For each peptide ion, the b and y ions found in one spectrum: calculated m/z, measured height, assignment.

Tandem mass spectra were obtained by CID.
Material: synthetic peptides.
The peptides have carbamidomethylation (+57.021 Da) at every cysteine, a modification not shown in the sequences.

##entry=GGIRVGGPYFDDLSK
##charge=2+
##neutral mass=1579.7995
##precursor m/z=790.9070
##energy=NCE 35
mz=234.145 int=8.0 (y2) / mz=347.229 int=24.0 (y3) / mz=384.235 int=14.0 (b4) / mz=429.235 int=1.0 (b9²⁺) / mz=444.211 int=3.0 (y7²⁺)
mz=462.256 int=36.0 (y4) / mz=483.304 int=7.0 (b5) / mz=502.769 int=2.0 (b10²⁺) / mz=540.325 int=11.0 (b6) / mz=560.283 int=5.0 (b11²⁺)
mz=577.283 int=13.0 (y5) / mz=597.347 int=16.0 (b7) / mz=617.796 int=11.0 (b12²⁺) / mz=674.338 int=3.0 (b13²⁺) / mz=677.344 int=5.0 (y12²⁺)
mz=694.399 int=4.0 (b8) / mz=717.854 int=7.0 (b14²⁺) / mz=724.351 int=14.0 (y6) / mz=733.886 int=4.0 (y13²⁺) / mz=762.396 int=7.0 (y14²⁺)
mz=857.463 int=40.0 (b9) / mz=887.415 int=2.0 (y7) / mz=984.467 int=10.0 (y8) / mz=1004.531 int=26.0 (b10) / mz=1041.489 int=9.0 (y9)
mz=1098.510 int=18.0 (y10) / mz=1119.558 int=74.0 (b11) / mz=1197.579 int=13.0 (y11) / mz=1234.585 int=100.0 (b12) / mz=1347.669 int=50.0 (b13)
mz=1434.701 int=22.0 (b14)
END

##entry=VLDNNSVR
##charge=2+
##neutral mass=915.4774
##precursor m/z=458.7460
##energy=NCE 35
mz=175.119 int=4.0 (y1) / mz=213.160 int=24.0 (b2) / mz=274.187 int=3.0 (y2) / mz=328.187 int=6.0 (b3) / mz=352.670 int=2.0 (y6²⁺)
mz=361.219 int=7.0 (y3) / mz=409.212 int=15.0 (y7²⁺) / mz=442.230 int=9.0 (b4) / mz=475.262 int=5.0 (y4) / mz=556.273 int=2.0 (b5)
mz=589.305 int=11.0 (y5) / mz=704.332 int=100.0 (y6) / mz=742.373 int=1.0 (b7) / mz=817.416 int=7.0 (y7)
END

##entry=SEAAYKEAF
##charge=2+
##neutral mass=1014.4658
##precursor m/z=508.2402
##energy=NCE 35
mz=166.086 int=19.0 (y1) / mz=217.082 int=53.0 (b2) / mz=237.123 int=6.0 (y2) / mz=288.119 int=35.0 (b3) / mz=329.166 int=1.0 (y5²⁺)
mz=359.156 int=23.0 (b4) / mz=366.166 int=2.0 (y3) / mz=400.203 int=7.0 (y7²⁺) / mz=425.701 int=9.0 (b8²⁺) / mz=494.261 int=26.0 (y4)
mz=522.219 int=8.0 (b5) / mz=650.314 int=3.0 (b6) / mz=657.324 int=59.0 (y5) / mz=728.361 int=38.0 (y6) / mz=779.357 int=11.0 (b7)
mz=799.398 int=100.0 (y7) / mz=850.394 int=54.0 (b8)
END